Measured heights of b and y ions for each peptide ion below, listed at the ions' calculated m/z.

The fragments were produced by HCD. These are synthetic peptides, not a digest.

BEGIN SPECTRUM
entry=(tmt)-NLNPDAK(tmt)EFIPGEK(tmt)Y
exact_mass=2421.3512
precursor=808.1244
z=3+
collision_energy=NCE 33
Product m/z, intensity %, annotation
344.2131, 18, b1
411.7316, 4, y5²⁺
457.2972, 15, b2
539.3391, 11, y2
571.3401, 28, b3
606.3611, 11, b7²⁺
668.3817, 4, y3
670.8824, 30, b8²⁺
725.4031, 6, y4
744.4166, 53, b9²⁺
783.4199, 34, b5
784.9581, 5, y9²⁺
800.9586, 53, b10²⁺
820.4766, 52, y10²⁺
822.4559, 100, y5
877.9957, 2, b12²⁺
926.5165, 20, y12²⁺
935.5400, 10, y6
942.5170, 3, b13²⁺
983.5380, 9, y13²⁺
1040.0800, 8, y14²⁺
1082.6084, 8, y7
1211.6510, 4, y8
1487.8258, 2, b9
1600.9099, 3, b10
END SPECTRUM

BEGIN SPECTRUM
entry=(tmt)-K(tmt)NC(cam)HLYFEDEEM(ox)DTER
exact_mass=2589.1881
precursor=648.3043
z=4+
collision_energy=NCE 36
Product m/z, intensity %, annotation
175.1190, 12, y1
304.1616, 3, y2
333.5251, 17, b4³⁺
334.1394, 1, y5²⁺
351.2392, 1, b2²⁺
371.2197, 18, b5³⁺
405.2092, 15, y3
425.5742, 12, b6³⁺
431.2545, 13, b3²⁺
474.5970, 2, b7³⁺
499.7839, 100, b4²⁺
517.6112, 4, b8³⁺
520.2361, 13, y4
555.9535, 10, b9³⁺
556.3260, 48, b5²⁺
598.9677, 1, b10³⁺
637.8576, 30, b6²⁺
667.2715, 9, y5
711.3918, 8, b7²⁺
775.9131, 6, b8²⁺
796.3141, 6, y6
833.4266, 16, b9²⁺
897.9479, 4, b10²⁺
925.3568, 3, y7
962.4692, 1, b11²⁺
998.5606, 1, b4
1040.3837, 5, y8
1169.4263, 3, y9
1316.4948, 2, y10
END SPECTRUM

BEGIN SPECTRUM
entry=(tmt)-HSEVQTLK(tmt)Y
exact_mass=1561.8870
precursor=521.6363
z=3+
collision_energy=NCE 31
Product m/z, intensity %, annotation
182.0812, 6, y1
227.6342, 3, b2²⁺
292.1555, 40, b3²⁺
341.6897, 23, b4²⁺
367.2291, 13, b1
405.7190, 32, b5²⁺
454.2611, 11, b2
456.2429, 13, b6²⁺
539.3391, 96, y2
583.3038, 100, b3
652.4232, 48, y3
682.3721, 78, b4
691.4138, 3, b8²⁺
753.4708, 72, y4
810.4307, 17, b5
881.5294, 17, y5
911.4784, 6, b6
980.5978, 2, y6
END SPECTRUM

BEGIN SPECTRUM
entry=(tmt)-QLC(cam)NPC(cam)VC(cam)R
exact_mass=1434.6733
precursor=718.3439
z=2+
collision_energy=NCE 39
Product m/z, intensity %, annotation
175.1190, 51, y1
335.1496, 16, y2
358.2288, 100, b1
434.2180, 11, y3
471.3128, 38, b2
594.2487, 4, y4
631.3435, 33, b3
691.3015, 40, y5
745.3864, 74, b4
805.3444, 14, y6
842.4392, 3, b5
965.3750, 21, y7
1002.4698, 15, b6
1078.4591, 28, y8
1101.5382, 6, b7
END SPECTRUM

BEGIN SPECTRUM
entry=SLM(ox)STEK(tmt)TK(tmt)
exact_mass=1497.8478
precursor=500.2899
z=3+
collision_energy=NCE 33
Product m/z, intensity %, annotation
201.1234, 11, b2
348.1588, 4, b3
376.2757, 11, y1
417.7943, 16, y3²⁺
477.3234, 11, y2
482.3156, 23, y4²⁺
532.8394, 36, y5²⁺
576.3555, 100, y6²⁺
649.8732, 57, y7²⁺
END SPECTRUM

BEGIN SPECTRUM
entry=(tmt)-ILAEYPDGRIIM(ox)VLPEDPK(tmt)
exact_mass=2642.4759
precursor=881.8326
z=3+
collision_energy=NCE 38
Product m/z, intensity %, annotation
343.2543, 18, b1
376.2757, 7, y1
407.7290, 2, y5²⁺
456.3383, 11, b2
473.3285, 100, y2
527.3754, 6, b3
588.3555, 2, y3
622.8455, 3, b9²⁺
656.4180, 12, b4
735.9295, 2, b11²⁺
806.9683, 4, y12²⁺
809.4472, 2, b12²⁺
814.4508, 9, y5
819.4814, 10, b5
858.9814, 2, b13²⁺
915.5234, 2, b14²⁺
927.5349, 2, y6
1031.5610, 7, b7
1086.0846, 4, b17²⁺
END SPECTRUM

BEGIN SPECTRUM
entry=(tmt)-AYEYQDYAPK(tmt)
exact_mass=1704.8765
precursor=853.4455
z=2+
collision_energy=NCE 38
Product m/z, intensity %, annotation
301.2073, 35, b1
376.2757, 17, y1
464.2707, 21, b2
473.3285, 100, y2
544.3656, 14, y3
593.3132, 41, b3
707.4290, 13, y4
756.3766, 12, b4
822.4559, 5, y5
884.4351, 8, b5
950.5145, 2, y6
999.4621, 39, b6
1113.5778, 3, y7
1162.5254, 10, b7
1233.5625, 7, b8
1405.6837, 1, y9
END SPECTRUM

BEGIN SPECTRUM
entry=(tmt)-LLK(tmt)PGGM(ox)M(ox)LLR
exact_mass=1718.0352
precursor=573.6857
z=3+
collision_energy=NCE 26
Product m/z, intensity %, annotation
175.1190, 43, y1
288.2030, 2, y2
343.2543, 16, b1
401.2871, 2, y3
407.3018, 100, b3²⁺
453.7304, 3, y8²⁺
456.3383, 10, b2
484.3389, 4, b5²⁺
512.8496, 7, b6²⁺
586.3673, 8, b7²⁺
632.3594, 6, y9²⁺
659.8850, 10, b8²⁺
688.9014, 12, y10²⁺
716.4270, 17, b9²⁺
772.9691, 21, b10²⁺
906.4536, 17, y8
END SPECTRUM